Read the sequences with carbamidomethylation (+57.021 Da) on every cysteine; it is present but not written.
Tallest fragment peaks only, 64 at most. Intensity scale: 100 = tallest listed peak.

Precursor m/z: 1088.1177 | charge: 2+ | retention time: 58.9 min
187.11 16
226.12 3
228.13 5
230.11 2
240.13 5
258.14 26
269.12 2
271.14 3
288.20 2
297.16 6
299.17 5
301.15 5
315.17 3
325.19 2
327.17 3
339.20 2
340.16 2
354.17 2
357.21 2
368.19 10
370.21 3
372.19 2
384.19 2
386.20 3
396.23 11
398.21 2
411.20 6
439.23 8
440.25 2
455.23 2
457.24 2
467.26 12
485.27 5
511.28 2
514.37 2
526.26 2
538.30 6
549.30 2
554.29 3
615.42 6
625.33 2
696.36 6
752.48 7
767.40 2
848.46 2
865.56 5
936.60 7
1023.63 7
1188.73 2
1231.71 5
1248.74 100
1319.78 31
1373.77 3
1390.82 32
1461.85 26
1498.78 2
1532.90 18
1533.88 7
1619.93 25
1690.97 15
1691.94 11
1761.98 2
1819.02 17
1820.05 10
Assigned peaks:
288.20 → y(2) +LR
514.37 → y(4) +LI
615.42 → y(5) +T
752.48 → y(6) +H
865.56 → y(7) +L
936.60 → y(8) +A
1023.63 → y(9) +S
1248.74 → y(11) +PQ
1319.78 → y(12) +A
1390.82 → y(13) +A
1461.85 → y(14) +A
1532.90 → y(15) +A
1619.93 → y(16) +S
1690.97 → y(17) +A
1761.98 → y(18) +A
1819.02 → y(19) +G
187.11 → b(2) +SV
258.14 → b(3) +A
357.21 → b(4) +V
485.27 → b(6) +GA
1231.71 → y(11)-NH3
1373.77 → y(13)-NH3
240.13 → b(3)-H2O
339.20 → b(4)-H2O
396.23 → b(5)-H2O
467.26 → b(6)-H2O
538.30 → b(7)-H2O
625.33 → b(8)-H2O
696.36 → b(9)-H2O
767.40 → b(10)-H2O
226.12 → int. PQ
228.13 → int. AVG
230.11 → int. AAS
297.16 → int. APQ
299.17 → int. AVGA
301.15 → int. AASA
368.19 → int. AAPQ
384.19 → int. APQS
Sequences that fit:
  SVAVGAASAAAAPQSALHTLILR - 99%
Molecular formula: C95H163N29O29
Precursor error: +1.7 ppm
Intensity explained: 83%
Cleavages seen: 18 of 22
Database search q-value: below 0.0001
Source protein: Uncharacterized protein (LMXM_11_0890, E9ANN3)
Location: 584-606
Observed mass: 2174.221 Da
Order not shown by the fragments: S1-V2, P13-Q14, L22-R23

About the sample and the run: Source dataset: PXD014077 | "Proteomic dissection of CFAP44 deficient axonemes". Material from Leishmania mexicana MHOM/GT/2001/U1103 was analysed. Recorded for this sample: strain: MHOM/GT/2001/U1103 Cas9 T7; material: flagellar skeletons (axonemes) of promastigotes; genotype: parental (Cas9 T7); extract: detergent- and salt-insoluble flagellar skeleton fraction. The proteins had been digested by trypsin. Fragment spectra were generated by HCD and measured on Q Exactive.